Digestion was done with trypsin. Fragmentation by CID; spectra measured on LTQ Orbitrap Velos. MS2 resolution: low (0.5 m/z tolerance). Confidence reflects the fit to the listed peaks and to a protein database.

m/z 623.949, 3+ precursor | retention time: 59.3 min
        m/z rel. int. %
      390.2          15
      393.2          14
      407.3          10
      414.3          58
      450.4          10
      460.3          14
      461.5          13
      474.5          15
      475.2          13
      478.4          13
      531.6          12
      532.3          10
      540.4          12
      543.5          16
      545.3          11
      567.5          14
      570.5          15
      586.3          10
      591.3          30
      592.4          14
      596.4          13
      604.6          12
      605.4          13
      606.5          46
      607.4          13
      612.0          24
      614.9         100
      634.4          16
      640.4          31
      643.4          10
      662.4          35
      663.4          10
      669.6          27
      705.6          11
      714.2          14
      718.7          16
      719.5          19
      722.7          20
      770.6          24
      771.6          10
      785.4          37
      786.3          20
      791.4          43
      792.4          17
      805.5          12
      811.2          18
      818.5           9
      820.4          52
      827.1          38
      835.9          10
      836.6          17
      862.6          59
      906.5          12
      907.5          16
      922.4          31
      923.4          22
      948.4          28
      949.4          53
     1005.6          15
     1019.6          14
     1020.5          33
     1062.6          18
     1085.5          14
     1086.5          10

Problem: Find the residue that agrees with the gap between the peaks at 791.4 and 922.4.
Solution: The residue matching the gap of 131.0 is methionine (M), residue mass 131.0.

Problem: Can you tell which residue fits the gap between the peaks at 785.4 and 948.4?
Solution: A residue mass of 163.1, that of tyrosine (Y), matches the observed gap of 163.0.

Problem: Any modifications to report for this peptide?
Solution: No, there is none to report.

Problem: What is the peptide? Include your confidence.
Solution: QAEEQQAYMEAMELAK
Match probability: 0.99

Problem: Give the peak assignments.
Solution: 460.3 y4, 540.4 b9^2, 543.5 y9^2, 586.3 b5, 591.3 y5, 592.4 y5+i, 640.4 b11^2, 662.4 y6, 663.4 y6+i, 770.6 b13^2, 785.4 b7, 786.3 b7+i, 791.4 y7, 792.4 y7+i, 827.1 b14^2, 835.9 y14^2, 862.6 b15^2, 922.4 y8, 923.4 y8+i, 948.4 b8, 1085.5 y9, 1086.5 y9+i

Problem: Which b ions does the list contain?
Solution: b5, b7, b8, b9, b11, b13, b14 and b15.